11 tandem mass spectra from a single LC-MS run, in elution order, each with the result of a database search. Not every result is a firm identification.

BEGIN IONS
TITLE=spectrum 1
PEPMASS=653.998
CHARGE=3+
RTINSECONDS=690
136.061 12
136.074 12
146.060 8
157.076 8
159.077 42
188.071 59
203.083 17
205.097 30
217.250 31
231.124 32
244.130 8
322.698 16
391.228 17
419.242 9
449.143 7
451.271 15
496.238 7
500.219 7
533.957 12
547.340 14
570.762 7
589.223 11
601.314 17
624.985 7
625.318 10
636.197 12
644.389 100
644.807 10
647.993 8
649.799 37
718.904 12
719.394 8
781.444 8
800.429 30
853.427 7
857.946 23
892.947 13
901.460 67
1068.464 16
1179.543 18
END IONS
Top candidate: SASDYENRAGKHPKFRP [99%]
Mods: none
Calculated mass: 1958.9711 Da
Source protein: Uncharacterized protein (HERILL_LOCUS2912, A0A7R8YRP7)
Order not shown by the fragments: E6-K11, F15-P17
Peaks accounted for: 136.074 imm Y | 159.077 b2 | 322.698 y5²⁺ | 391.228 y6²⁺ | 419.242 y3 | 547.340 y4 | 601.314 y15³⁺ | 624.985 y16³⁺ | 625.318 y16³⁺ isotope | 644.389 y5 | 647.993 precursor-H2O³⁺ | 649.799 b12-H2O²⁺ | 718.904 y12²⁺ | 781.444 y6 | 800.429 y13²⁺ | 857.946 y14²⁺ | 892.947 y15-NH3²⁺ | 901.460 y15²⁺ | 1179.543 b11

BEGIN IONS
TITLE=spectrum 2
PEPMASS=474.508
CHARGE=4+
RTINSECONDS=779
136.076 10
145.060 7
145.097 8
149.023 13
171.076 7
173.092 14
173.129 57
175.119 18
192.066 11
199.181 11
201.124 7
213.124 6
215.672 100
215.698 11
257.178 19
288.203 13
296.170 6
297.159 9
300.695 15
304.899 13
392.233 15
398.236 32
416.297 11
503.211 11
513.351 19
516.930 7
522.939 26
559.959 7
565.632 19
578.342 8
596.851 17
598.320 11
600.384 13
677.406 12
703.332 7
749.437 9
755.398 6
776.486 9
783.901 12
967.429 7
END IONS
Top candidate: SLKGSDDIRAHDSPKIR [99%]
Mods: none
Calculated mass: 1894.0021 Da
Source protein: Myofilin (HERILL_LOCUS15006, A0A7R8V4S6)
Order not shown by the fragments: S1-L2, S5-D7, I8-D12
Peaks accounted for: 145.060 internal GS | 173.129 a2 | 175.119 y1 | 201.124 b2 | 257.178 y4²⁺ | 288.203 y2 | 300.695 y5²⁺ | 398.236 y10³⁺ | 416.297 y3 | 513.351 y4 | 522.939 y14³⁺ | 565.632 y15³⁺ | 596.851 y10²⁺ | 600.384 y5 | 703.332 b7 | 755.398 y13²⁺ | 783.901 y14²⁺

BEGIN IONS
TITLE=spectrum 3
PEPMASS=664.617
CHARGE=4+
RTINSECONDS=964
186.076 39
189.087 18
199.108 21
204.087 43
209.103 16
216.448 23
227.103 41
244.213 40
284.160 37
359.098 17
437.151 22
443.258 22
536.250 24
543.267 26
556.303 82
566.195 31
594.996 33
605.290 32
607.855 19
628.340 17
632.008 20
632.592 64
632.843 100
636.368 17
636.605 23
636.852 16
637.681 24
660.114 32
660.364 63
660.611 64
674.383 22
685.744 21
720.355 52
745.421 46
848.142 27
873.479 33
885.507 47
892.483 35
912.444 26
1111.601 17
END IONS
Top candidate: (ac)-ADDEKKRLEEAKKAKQAEIERK [60%]
Peaks accounted for: 594.996 b15³⁺ | 637.681 b16³⁺ | 660.114 precursor-H2O⁴⁺ | 660.364 precursor-NH3⁴⁺ | 660.611 precursor-NH3⁴⁺ isotope | 674.383 y5 | 685.744 y17³⁺ | 745.421 y6 | 848.142 y21³⁺ | 873.479 y7

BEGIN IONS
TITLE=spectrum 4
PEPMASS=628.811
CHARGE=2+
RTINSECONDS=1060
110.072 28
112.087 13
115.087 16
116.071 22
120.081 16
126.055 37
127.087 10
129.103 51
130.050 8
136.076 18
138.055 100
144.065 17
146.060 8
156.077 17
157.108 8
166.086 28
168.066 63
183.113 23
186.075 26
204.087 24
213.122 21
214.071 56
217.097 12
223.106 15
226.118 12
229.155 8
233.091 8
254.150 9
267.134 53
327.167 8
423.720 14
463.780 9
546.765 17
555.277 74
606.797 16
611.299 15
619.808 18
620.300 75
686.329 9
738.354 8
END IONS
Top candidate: RTNFGGGRSTGF [85%]
Mods: none
Calculated mass: 1255.6058 Da
Source protein: 40S ribosomal protein S24 (HERILL_LOCUS262, A0A7R8YP03)
Order not shown by the fragments: R1-F4, G5-R8, S9-T10
Peaks accounted for: 112.087 imm R-NH3 | 120.081 imm F | 166.086 y1 | 223.106 y2 | 423.720 b8²⁺ | 619.808 precursor-H2O²⁺ | 620.300 precursor-NH3²⁺ | 738.354 y8

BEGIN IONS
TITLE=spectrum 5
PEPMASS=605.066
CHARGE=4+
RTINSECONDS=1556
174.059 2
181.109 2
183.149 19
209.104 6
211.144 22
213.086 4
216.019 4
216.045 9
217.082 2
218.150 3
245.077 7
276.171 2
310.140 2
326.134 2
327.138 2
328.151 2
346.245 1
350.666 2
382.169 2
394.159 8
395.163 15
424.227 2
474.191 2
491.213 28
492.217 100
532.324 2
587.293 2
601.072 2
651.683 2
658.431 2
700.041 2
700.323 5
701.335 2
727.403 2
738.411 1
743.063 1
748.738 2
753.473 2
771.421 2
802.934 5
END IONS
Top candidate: (ac)-MFKNHLEM(ox)IGRNETPSKKAK [90%]
Mods: acetylation on the N-terminus and oxidation on M8
Calculated mass: 2416.2355 Da
Source protein: Myofilin (HERILL_LOCUS15006, A0A7R8V4S6)
Order not shown by the fragments: F2-H5, M8-T14, P15-K17, A19-K20
Peaks accounted for: 174.059 b1 | 218.150 y2 | 346.245 y3 | 350.666 b5²⁺ | 658.431 y6 | 700.323 b5 | 738.411 y13²⁺ | 748.738 y19³⁺ | 802.934 y14²⁺

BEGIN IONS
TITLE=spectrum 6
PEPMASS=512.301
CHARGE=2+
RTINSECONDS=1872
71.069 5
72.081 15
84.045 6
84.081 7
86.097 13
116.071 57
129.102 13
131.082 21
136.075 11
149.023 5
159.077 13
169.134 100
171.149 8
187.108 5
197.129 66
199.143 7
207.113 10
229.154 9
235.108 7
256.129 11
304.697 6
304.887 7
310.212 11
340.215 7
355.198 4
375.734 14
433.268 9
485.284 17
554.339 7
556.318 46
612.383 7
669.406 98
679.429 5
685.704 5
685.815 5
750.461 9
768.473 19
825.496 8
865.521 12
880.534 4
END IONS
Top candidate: SAPVLAARAAP [99%]
Mods: none
Calculated mass: 1022.5873 Da
Source protein: Larval cuticle protein A2B (HERILL_LOCUS6310, A0A7R8YT67)
Order not shown by the fragments: S1-A2, A7-A9
Peaks accounted for: 72.081 imm V | 86.097 imm L/I | 116.071 y1 | 131.082 a2 | 159.077 b2 | 169.134 internal PV-CO | 187.108 y2 | 197.129 internal PV | 256.129 b3 | 310.212 internal PVL | 355.198 b4 | 433.268 y9²⁺ | 485.284 y5 | 556.318 y6 | 669.406 y7 | 768.473 y8 | 865.521 y9

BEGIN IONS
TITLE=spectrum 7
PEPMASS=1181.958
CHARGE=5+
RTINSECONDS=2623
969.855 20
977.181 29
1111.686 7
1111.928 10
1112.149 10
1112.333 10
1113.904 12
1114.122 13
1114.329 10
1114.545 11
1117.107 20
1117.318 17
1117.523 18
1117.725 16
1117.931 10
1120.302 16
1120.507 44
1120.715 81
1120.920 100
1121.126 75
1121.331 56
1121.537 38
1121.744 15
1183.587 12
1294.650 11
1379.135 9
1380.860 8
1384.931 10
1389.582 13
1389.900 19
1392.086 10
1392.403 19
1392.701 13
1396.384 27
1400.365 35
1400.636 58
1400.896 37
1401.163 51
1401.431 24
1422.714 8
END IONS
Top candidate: none found

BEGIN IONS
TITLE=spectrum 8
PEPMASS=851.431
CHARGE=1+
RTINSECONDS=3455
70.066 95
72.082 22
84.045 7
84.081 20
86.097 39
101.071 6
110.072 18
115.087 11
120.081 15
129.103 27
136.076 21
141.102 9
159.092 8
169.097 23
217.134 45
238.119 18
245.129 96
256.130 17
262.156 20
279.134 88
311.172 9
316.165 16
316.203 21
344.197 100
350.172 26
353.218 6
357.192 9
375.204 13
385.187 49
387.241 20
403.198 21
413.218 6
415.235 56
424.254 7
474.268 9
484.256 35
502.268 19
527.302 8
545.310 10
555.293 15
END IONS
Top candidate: SAPFVAPY [95%]
Mods: none
Calculated mass: 850.4225 Da
Order not shown by the fragments: S1-P3, P7-Y8
Peaks accounted for: 70.066 imm P | 72.082 imm V | 120.081 imm F | 136.076 imm Y | 256.130 b3 | 279.134 y2 | 316.165 internal APF | 344.197 internal PFV | 350.172 y3 | 375.204 a4 | 385.187 b4-H2O | 403.198 b4 | 415.235 internal APFV | 484.256 b5-H2O | 502.268 b5 | 555.293 b6-H2O

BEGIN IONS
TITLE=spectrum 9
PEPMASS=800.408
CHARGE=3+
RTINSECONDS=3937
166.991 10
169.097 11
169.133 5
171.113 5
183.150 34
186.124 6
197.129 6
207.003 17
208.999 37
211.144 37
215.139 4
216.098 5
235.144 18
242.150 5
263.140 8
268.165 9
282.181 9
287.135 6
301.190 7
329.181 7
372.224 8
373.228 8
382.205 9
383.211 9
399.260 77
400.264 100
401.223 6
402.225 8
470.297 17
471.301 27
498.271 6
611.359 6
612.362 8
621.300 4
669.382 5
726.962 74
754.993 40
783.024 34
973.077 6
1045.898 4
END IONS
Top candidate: no reliable match

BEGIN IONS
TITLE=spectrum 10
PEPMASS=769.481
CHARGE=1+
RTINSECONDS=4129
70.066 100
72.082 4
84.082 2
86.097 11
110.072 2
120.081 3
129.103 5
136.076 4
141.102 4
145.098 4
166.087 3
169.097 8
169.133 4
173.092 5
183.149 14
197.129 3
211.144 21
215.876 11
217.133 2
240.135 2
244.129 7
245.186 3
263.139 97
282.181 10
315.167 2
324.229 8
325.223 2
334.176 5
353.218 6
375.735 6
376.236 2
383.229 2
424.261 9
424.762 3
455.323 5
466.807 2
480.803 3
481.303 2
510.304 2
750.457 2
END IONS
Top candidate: TAAAPLLL [85%]
Mods: none
Calculated mass: 768.4745 Da
Source protein: Uncharacterized protein (HERILL_LOCUS5708, A0A7R8UKU6)
Order not shown by the fragments: T1-A2, P5-L6
Peaks accounted for: 70.066 imm P | 86.097 imm L/I | 145.098 a2 | 173.092 b2 | 240.135 internal AAP | 244.129 b3 | 245.186 y2 | 282.181 internal APL | 315.167 b4 | 324.229 internal PLL | 353.218 internal AAPL | 455.323 y4

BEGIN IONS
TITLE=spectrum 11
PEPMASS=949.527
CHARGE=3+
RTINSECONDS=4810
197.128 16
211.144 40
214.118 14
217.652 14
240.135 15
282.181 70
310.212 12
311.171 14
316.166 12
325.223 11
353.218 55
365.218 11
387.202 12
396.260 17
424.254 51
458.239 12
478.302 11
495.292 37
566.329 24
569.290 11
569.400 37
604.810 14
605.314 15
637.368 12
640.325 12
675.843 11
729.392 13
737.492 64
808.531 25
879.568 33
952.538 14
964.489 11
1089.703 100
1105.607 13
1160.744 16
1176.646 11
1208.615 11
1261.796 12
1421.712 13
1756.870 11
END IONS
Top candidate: unassigned

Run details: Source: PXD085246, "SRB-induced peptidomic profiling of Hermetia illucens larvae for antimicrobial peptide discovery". Sample: Hermetia illucens. The sample: material: whole larvae; time: fifth-instar larvae, 24 h after challenge; treatment: untreated control; extract: 8 M urea lysate, ultrafiltration filtrate (peptides). Digestion enzyme: none used. Spectra were acquired by HCD fragmentation; the instrument was Q Exactive HF-X.